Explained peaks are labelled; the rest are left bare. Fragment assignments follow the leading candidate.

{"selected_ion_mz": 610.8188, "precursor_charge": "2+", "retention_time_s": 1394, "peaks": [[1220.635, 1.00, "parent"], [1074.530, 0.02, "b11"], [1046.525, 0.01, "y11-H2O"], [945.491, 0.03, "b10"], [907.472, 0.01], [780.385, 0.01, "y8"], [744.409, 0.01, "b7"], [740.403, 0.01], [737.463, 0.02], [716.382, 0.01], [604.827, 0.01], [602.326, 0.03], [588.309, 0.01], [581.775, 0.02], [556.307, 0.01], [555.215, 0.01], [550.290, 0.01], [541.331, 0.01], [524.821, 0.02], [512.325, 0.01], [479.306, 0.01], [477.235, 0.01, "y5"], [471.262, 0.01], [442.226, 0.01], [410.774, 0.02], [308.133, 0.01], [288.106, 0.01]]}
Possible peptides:
1. RGLNVGFSGGEK (confidence 0.90)
PTMs: none
Calculated monoisotopic mass: 1219.6309 Da
Mass error: -6.5 ppm
Explained intensity: 80%
Bond coverage: 4 of 11
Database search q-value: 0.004
Taxon: Caulobacter vibrioides
Residues whose order the peaks leave open: R1-N4, V5-F7, S8-G10

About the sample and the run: The material is from Caulobacter vibrioides NA1000. Sample conditions: strain: NA1000; medium: PYE. The proteins were cleaved with trypsin. Tandem mass spectra were obtained on timsTOF Pro.